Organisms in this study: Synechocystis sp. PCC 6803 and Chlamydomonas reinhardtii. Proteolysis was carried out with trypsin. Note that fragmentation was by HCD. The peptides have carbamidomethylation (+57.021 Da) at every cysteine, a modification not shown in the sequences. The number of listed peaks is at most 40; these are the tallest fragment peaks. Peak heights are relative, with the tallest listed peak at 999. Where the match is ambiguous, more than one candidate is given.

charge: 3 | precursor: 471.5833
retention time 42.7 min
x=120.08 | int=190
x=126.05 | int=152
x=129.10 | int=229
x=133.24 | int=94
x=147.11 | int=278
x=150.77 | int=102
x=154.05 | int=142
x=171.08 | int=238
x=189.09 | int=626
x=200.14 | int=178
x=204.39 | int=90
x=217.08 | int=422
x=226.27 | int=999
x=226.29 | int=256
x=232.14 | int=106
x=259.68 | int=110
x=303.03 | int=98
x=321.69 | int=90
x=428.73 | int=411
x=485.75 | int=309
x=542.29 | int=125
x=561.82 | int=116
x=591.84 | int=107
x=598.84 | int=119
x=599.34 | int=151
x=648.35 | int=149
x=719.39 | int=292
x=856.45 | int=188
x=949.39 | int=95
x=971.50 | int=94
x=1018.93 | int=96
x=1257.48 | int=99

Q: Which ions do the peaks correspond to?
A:
  147.11 y1+ +K
  648.35 y6+
  719.39 y7+ +A
  856.45 y8+ +H
  428.73 y8++
  485.75 y9++ +N
  542.29 y10++ +I
  217.08 b2+ +SE
  129.10 y1-H2O+
  189.09 a2+

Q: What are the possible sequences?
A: SEIINHAASTLEK (confidence 0.99)

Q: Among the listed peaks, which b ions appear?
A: b2.